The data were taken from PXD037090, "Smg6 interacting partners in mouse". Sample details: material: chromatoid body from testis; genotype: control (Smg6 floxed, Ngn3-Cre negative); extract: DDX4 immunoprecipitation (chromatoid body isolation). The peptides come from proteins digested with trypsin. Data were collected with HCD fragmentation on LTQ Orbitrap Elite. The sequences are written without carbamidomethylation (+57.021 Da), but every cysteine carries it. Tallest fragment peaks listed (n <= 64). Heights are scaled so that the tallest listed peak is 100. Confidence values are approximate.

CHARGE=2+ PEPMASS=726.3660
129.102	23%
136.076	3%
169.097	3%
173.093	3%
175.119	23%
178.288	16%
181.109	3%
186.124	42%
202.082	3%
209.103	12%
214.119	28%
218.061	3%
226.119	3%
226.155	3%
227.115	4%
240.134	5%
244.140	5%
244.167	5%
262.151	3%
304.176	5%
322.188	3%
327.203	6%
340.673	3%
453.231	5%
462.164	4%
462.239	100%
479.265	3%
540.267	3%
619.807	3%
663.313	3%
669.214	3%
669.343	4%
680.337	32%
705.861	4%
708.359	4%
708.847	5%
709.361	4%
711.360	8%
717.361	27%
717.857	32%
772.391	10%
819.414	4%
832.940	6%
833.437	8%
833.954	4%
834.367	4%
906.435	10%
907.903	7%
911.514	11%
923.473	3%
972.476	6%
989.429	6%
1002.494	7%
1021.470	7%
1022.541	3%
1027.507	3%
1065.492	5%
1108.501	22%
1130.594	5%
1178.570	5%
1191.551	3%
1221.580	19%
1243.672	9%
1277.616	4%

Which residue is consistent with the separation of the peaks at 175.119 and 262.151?
With a residue mass of 87.032, serine (S) matches the gap of 87.032.

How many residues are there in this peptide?
The peptide has 13 residues.

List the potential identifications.
NVLSDSRPASYSR, probability 99%

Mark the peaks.
Imm-Y	136.076
internal PA	169.097
y1+	175.119
a2+	186.124
b2+	214.119
y2-H2O+	244.140
y2+	262.151
b3+	327.203
y6++	340.673
y8-H2O++	453.231
y8++	462.239
y11++	619.807
y6-NH3+	663.313
y12++	669.343
y6+	680.337
prec-H2O++	717.361
prec-NH3++	717.857
b7+	772.391
y7-NH3+	819.414
y8-NH3+	906.435
y8+	923.473
y9-NH3+	1021.470
b10+	1027.507
y10-NH3+	1108.501
y11-NH3+	1221.580
b12+	1277.616